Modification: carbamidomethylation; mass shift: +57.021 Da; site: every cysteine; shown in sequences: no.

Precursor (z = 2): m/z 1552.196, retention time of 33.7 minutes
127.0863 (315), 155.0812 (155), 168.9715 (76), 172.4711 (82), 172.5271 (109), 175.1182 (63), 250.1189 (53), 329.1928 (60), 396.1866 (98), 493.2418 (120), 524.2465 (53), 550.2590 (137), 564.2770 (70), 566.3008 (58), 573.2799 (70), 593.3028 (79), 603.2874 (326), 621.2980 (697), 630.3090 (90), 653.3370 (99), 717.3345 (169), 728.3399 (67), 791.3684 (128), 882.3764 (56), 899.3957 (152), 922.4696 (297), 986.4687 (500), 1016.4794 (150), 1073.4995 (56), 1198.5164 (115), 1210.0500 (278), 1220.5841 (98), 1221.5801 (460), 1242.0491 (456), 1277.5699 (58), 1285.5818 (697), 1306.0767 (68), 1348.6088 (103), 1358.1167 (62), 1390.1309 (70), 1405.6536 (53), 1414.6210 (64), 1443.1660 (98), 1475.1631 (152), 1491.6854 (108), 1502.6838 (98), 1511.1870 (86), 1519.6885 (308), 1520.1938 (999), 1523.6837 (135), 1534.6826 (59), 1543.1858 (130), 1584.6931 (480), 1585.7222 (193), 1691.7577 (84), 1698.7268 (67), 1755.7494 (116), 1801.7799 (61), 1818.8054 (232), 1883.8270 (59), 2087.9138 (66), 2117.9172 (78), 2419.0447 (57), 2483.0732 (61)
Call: GPP[Oxidation]GPAGAP[Oxidation]GPQGFQGNP[Oxidation]GEP[Oxidation]GEP[Oxidation]GVSGPM[Oxidation]GPR
P(correct): 0.40
Not ruled out: GPP[Oxidation]GPAGAP[Oxidation]GPQGFQGNP[Oxidation]GEP[Oxidation]GEP[Oxidation]GVSGP[Oxidation]MGPR, probability 0.30
Neutral mass: 3102.377 Da
Fragment assignments for the leading candidate: 1520.1938: p-CH4SO²⁺; 621.2980: b8; 1285.5818: y13; 986.4687: y10; 1584.6931: y16; 1221.5801: y13-CH4SO; 1242.0491: y25²⁺; 603.2874: b8-H2O; 127.0863: a2; 1519.6885: b17; 922.4696: y10-CH4SO; 1210.0500: y25-CH4SO²⁺; 1818.8054: b20; 717.3345: y7; 155.0812: b2; 1475.1631: y31²⁺; 1016.4794: b12; 550.2590: b7; 1523.6837: y32²⁺; 1543.1858: p-H2O²⁺; 791.3684: b10; 493.2418: b6; 1755.7494: y18; 1491.6854: y32-CH4SO²⁺; 1348.6088: b15; 653.3370: y7-CH4SO; 1220.5841: b14; 396.1866: internal P[Oxidation]GPQ; 1443.1660: y31-CH4SO²⁺; 1502.6838: b17-NH3; 630.3090: y6; 1691.7577: y18-CH4SO; 593.3028: a8; 2117.9172: b23; 573.2799: y5; 1390.1309: y29²⁺; 1306.0767: y27²⁺; 1698.7268: y17; 2087.9138: y21; 1414.6210: y14; 175.1182: y1; 1358.1167: y29-CH4SO²⁺; 2483.0732: y25; 1801.7799: b20-NH3; 329.1928: y3; 1883.8270: y19; 566.3008: y6-CH4SO; 1277.5699: y26²⁺; 1073.4995: b13; 250.1189: b3-H2O; 1405.6536: b16

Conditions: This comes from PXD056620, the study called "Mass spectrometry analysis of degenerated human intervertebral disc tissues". The biological material was derived from Homo sapiens. Experimental condition: material: intervertebral disc; clinical group: degenerative disc disease. Proteolysis was carried out with trypsin. Fragment spectra were generated by HCD and measured on Q Exactive HF.